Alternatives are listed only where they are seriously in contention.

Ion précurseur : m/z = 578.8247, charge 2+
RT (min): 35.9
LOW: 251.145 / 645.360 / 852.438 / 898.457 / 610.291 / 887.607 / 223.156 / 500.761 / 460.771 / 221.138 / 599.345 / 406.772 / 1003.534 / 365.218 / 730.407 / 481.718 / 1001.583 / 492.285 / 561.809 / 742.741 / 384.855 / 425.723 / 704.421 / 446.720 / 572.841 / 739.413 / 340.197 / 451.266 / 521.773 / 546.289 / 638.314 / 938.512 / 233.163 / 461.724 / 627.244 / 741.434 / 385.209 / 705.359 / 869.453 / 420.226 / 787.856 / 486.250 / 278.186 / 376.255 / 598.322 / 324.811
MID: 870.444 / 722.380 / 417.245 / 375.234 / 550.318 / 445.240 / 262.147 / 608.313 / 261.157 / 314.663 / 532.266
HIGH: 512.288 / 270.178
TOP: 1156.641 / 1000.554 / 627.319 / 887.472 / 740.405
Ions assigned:
- internal LF-CO, 233.163
- internal LF, 261.157
- y2, 262.147
- b3, 270.178
- y3, 375.234
- b4, 417.245
- y4, 512.288
- y9^2, 550.318
- y5-NH3, 610.291
- y5, 627.319
- b6, 645.360
- y6, 740.405
- y7-H2O, 869.453
- y7-NH3, 870.444
- y7, 887.472
- y8, 1000.554
- precursor, 1156.641
Rank 1: GVLFIDHLSR [99%]
Modifications: none | Intensity explained: 78% | Residues whose order the peaks leave open: S9-R10

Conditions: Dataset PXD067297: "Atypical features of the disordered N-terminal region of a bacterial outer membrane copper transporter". Sampled organism(s): Caulobacter vibrioides NA1000. The digest was prepared with trypsin. Spectra were acquired on timsTOF Pro.